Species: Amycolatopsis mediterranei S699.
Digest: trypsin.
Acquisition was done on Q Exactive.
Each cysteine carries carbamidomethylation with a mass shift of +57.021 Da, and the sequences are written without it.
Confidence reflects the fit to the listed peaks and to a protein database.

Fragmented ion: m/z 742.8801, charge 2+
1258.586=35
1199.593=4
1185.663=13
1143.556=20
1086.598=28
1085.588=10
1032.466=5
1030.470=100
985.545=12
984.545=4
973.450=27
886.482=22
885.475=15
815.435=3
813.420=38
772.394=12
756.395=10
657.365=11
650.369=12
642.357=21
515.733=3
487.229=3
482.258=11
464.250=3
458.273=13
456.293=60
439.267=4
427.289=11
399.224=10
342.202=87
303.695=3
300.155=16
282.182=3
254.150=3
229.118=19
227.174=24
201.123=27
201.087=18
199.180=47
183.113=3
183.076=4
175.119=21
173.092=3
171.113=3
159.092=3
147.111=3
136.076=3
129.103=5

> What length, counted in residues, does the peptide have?
Length: 14 residues.

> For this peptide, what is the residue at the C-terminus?
Arginine (R)

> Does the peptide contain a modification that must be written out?
Nope.

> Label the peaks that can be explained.
| m/z | ion |
|---|---|
| 175.119 | y1+ |
| 456.293 | y4+ |
| 642.357 | y6+ |
| 756.395 | y7+ |
| 813.420 | y8+ |
| 973.450 | y9+ |
| 487.229 | y9++ |
| 1030.470 | y10+ |
| 1143.556 | y11+ |
| 1258.586 | y12+ |
| 227.174 | b2+ |
| 342.202 | b3+ |
| 439.267 | y4-NH3+ |
| 199.180 | a2+ |
| 171.113 | internal IG |
| 201.123 | internal LD-CO |
| 229.118 | internal LD |
| 282.182 | internal PAI |

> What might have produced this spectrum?
1) LLDIGCGNGEPAIR - 0.99
Likely interfering peptide: EAVVTVLDQAPVSR, 2+, precursor 742.41. Ions: b2+ 201.087, b3+ 300.155, b4+ 399.224, y4+ 458.273, y6+ 657.365, y7+ 772.394, y8+ 885.475, y9+ 984.545, y10+ 1085.588